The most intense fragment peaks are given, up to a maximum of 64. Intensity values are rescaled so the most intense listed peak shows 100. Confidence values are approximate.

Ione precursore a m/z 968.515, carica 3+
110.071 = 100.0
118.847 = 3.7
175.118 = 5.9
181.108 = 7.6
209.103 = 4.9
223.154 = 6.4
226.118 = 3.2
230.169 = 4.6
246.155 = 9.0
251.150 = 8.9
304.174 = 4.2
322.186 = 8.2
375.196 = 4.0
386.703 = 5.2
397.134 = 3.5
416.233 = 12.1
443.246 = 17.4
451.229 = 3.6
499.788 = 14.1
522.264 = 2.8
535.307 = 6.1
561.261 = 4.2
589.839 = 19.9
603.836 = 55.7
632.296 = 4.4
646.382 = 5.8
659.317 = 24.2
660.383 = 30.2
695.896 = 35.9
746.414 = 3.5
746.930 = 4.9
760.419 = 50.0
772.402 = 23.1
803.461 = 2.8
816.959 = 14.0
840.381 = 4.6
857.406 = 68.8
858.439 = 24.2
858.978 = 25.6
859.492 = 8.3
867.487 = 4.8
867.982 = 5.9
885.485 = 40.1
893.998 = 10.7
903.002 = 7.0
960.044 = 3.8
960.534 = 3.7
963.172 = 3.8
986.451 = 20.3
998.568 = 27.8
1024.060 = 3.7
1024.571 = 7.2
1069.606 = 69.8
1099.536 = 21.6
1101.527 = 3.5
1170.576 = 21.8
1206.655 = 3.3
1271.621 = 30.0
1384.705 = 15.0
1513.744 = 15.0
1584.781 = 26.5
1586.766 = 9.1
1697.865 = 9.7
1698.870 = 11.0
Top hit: [TMT6plex]-ADQDLLLAHLAELTALEPQAGEEAR
Confidence: 0.99
Modified residues: a TMT 6/10/11-plex tag on the N-terminus | Calculated mass: 2902.5239 Da | Stretches of unproven order: A1-D2, Q3-D4, P18-Q19, G21-E22
Annotated peaks:
y1: 175.118
y2: 246.155
y3: 375.196
y5: 561.261
y6: 632.296
y8: 857.406
y9: 986.451
y10: 1099.536
y11: 1170.576
y12: 1271.621
y13: 1384.705
y14: 1513.744
y15: 1584.781
y16: 1697.865
b2: 416.233
b4: 659.317
b5: 772.402
b6: 885.485
b7: 998.568
b8: 1069.606
b9: 1206.655
b9^2: 603.836
b10^2: 660.383
b11^2: 695.896
b12^2: 760.419
b13^2: 816.959
b14^2: 867.487
b15^2: 903.002
b17^2: 1024.060
y8-NH3: 840.381
b15-H2O^2: 893.998
int AH-CO: 181.108
int AH: 209.103
int HL-CO: 223.154
int PQ: 226.118
int HL: 251.150
int LAH: 322.186
int HLAE: 451.229
imm. H: 110.071
cleaved tag: 230.169
b14^2+i: 867.982
b17^2+i: 1024.571
y16+i: 1698.870

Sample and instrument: This one is from Qipengyuania flava. The sample: strain: 21-3; genome: CP032228; material: cells; genotype: wild type; medium: 2216E marine broth in artificial seawater. Proteolysis was carried out with trypsin. Acquisition details: instrument Q Exactive Plus, fragmentation HCD.